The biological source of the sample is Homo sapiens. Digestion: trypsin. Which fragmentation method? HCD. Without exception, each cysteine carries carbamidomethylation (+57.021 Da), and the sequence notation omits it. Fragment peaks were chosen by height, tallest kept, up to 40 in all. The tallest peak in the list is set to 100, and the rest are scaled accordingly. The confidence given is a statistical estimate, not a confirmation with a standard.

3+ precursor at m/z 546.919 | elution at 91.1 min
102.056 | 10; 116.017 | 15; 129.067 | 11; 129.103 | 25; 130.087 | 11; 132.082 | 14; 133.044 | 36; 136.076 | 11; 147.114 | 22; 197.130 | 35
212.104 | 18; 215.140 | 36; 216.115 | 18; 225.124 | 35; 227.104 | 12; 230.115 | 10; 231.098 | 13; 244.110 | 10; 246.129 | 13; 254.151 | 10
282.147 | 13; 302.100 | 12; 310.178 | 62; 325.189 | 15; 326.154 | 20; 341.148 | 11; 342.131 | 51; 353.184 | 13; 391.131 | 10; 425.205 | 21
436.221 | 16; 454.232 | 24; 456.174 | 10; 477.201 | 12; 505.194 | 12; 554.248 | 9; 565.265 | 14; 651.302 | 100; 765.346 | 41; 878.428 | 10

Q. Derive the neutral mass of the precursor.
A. Evaluating 3 × (m/z − 1.00728) gives 1637.735 Da.

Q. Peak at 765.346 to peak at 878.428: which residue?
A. Between the peaks lies a gap of 113.082, matching leucine or isoleucine (L/I), for which the residue mass is 113.084.

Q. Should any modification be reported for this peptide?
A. Yes, namely deamidation on Q11.

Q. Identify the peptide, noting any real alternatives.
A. ELGATECINPQ[Deamidated]DYK, very strong, 99%

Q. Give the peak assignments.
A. 102.056 a1, 129.067 GA internal, 129.103 y1-H2O, 130.087 y1-NH3, 133.044 imm C(cam), 136.076 imm Y, 147.114 y1, 212.104 NP internal, 215.140 a2, 225.124 b2-H2O, 227.104 PQ[Deamidated] internal, 230.115 GAT internal, 231.098 TE internal, 282.147 b3-H2O, 310.178 y2, 325.189 INP internal, 326.154 y5++, 341.148 NPQ[Deamidated] internal, 342.131 PQ[Deamidated]D internal, 353.184 b4-H2O, 391.131 TEC internal, 425.205 y3, 454.232 b5-H2O, 456.174 NPQ[Deamidated]D internal, 505.194 PQ[Deamidated]DY internal, 554.248 y4, 651.302 y5, 765.346 y6, 878.428 y7